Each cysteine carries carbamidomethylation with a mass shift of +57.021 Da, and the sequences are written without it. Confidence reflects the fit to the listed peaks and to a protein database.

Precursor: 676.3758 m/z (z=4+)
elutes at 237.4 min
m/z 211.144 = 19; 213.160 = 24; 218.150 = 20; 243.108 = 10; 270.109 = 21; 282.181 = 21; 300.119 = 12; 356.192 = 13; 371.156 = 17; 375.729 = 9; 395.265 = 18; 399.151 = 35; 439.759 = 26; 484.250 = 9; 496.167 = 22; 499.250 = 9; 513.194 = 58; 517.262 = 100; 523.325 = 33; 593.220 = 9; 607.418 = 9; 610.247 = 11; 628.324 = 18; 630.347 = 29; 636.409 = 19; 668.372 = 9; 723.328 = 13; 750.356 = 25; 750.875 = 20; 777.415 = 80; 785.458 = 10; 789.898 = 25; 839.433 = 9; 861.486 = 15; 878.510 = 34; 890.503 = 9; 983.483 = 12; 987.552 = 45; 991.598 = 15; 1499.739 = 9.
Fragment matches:
  218.150 y(2) +AK
  517.262 y(5) +PSD
  630.347 y(6) +L
  777.415 y(7) +F
  890.503 y(8) +I
  987.552 y(9) +P
  1499.739 y(14)
  213.160 b(2) +IV
  607.418 b(6)
  499.250 y(5)-H2O
  270.109 int. PGD
  282.181 int. PIA
  300.119 int. PSD
  356.192 int. QLN
  371.156 int. PSDA
  395.265 int. PIAI
  399.151 int. PGDE
  484.250 int. QLNQ
  513.194 int. PGDEN
  523.325 int. PIAIQ
  610.247 int. PGDENP
  636.409 int. PIAIQL
Matches:
  IVPIAIQLNQIPGDENPIFLPSDAK - strong
Calculated monoisotopic mass: 2701.4691 Da; Backbone bonds with an ion: 9 of 24; Source protein: Polyunsaturated fatty acid 5-lipoxygenase (ALOX5, P09917); Neutral mass: 2701.474 Da

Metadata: Species: Homo sapiens. Sample conditions: material: high-grade serous ovarian tumour tissue; clinical group: high-grade serous ovarian cancer. Proteins were subjected to digestion with trypsin. Fragmentation | HCD.